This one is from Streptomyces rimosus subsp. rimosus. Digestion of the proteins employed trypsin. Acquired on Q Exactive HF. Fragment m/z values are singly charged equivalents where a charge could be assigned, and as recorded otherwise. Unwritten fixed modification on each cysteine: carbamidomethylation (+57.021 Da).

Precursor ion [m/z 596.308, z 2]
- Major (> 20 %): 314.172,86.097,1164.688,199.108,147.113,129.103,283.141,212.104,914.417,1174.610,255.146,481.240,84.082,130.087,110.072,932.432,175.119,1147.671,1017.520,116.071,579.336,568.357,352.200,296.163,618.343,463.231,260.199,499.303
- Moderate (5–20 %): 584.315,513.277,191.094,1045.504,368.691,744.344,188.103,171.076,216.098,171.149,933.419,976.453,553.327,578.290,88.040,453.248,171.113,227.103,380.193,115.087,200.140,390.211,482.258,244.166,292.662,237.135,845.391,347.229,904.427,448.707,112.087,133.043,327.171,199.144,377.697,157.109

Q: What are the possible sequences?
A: RGGIEACTSIK
Match probability: 90%

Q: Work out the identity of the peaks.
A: 147.11 [y1], 260.20 [y2], 347.23 [y3], 513.28 [b5], 584.32 [b6], 292.66 [b6++], 744.34 [b7], 845.39 [b8], 932.43 [b9], 1045.50 [b10], 129.10 [y1-H2O], 130.09 [y1-NH3], 481.24 [y9-NH3++], 1017.52 [y10-H2O], 914.42 [b9-H2O], 904.43 [a9], 296.16 [internal-IEA-H2O], 314.17 [internal-IEA], 84.08 [immonium K-NH3], 86.10 [immonium L/I], 112.09 [immonium R-NH3], 133.04 [immonium C(cam)]